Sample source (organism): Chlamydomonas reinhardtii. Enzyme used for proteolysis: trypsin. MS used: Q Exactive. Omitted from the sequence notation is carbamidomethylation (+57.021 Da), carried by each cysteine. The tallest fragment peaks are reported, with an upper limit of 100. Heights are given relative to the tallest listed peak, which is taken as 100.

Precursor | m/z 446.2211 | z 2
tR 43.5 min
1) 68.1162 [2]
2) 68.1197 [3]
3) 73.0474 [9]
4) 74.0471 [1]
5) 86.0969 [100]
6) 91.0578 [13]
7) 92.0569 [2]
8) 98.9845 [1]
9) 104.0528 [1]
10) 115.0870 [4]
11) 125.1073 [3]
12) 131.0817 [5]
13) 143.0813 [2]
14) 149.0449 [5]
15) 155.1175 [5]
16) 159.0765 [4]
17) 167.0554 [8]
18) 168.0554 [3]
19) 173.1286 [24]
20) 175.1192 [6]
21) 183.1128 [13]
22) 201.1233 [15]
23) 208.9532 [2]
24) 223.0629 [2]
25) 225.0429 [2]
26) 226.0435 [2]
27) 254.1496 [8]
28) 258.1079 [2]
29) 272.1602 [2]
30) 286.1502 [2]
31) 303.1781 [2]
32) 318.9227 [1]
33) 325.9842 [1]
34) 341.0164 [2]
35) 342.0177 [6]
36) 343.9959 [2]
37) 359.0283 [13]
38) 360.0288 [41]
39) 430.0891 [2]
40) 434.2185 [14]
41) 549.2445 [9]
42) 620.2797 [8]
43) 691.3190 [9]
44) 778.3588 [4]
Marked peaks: 86.0969 immonium L/I, 173.1286 a2, 201.1233 b2, 434.2185 y3, 183.1128 b2-18, 549.2445 y4, 691.3190 y6, 620.2797 y5, 254.1496 b3-18, 175.1192 y1, 131.0817 int SA-28, 159.0765 int SA, 115.0870 int AA-28, 778.3588 y7, 286.1502 y2-17, 303.1781 y2, 143.0813 int AA, 272.1602 b3, 258.1079 int AAD, 104.0528 immonium M
Leading candidate: LSAADMQR, very strong
PTMs: none; Chemical formula: C35H62N12O13S; Precursor error: -0.4 ppm; Intensity explained: 64%; Source protein: Uncharacterized protein (CHLRE_14g614950v5, A0A2K3CXL0); Species: Chlamydomonas reinhardtii